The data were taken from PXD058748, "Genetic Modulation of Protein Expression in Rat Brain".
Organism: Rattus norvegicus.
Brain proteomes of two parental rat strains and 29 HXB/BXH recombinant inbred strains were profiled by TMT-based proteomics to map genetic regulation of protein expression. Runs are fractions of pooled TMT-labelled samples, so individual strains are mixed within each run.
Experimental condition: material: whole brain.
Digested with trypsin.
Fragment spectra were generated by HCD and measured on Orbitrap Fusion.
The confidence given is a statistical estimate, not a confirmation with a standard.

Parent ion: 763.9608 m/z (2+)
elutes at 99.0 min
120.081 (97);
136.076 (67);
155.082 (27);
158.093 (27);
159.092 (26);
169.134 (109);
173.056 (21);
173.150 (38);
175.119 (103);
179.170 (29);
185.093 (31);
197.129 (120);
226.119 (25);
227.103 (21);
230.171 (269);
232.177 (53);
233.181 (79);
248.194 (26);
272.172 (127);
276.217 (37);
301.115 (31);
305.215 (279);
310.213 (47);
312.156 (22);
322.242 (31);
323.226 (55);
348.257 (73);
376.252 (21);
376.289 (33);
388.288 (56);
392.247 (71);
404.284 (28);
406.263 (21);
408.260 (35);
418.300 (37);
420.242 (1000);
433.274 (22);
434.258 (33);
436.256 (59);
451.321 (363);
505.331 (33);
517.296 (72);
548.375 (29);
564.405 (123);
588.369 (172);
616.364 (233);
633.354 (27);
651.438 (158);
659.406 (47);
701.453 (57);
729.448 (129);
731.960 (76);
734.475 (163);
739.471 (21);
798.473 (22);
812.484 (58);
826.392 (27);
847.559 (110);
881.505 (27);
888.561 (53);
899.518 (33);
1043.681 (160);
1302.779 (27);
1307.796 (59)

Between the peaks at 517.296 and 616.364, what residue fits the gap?
Gap 99.068: valine (V), residue mass 99.068.

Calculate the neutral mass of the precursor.
Computed: 1525.907 Da. Method: (m/z − 1.00728) × 2.

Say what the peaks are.
420.24 = b1 | 451.32 = y1 | 305.22 = intact tag | 616.36 = b3 | 588.37 = a3 | 734.48 = y4-CH4SO | 1043.68 = y7-CH4SO | 651.44 = y3 | 729.45 = b4 | 564.41 = y2 | 197.13 = int PV | 847.56 = y5-CH4SO | 169.13 = int PV-CO | 731.96 = prec-CH4SO^2 | 517.30 = b2 | 392.25 = a1 | 812.48 = b5-CH4SO | 701.45 = a4 | 310.21 = int PVL | 899.52 = b6-CH4SO | 798.47 = y4

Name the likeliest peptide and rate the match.
[TMTpro]-DPVLM[Oxidation]SLK[TMTpro]
Reliability: confident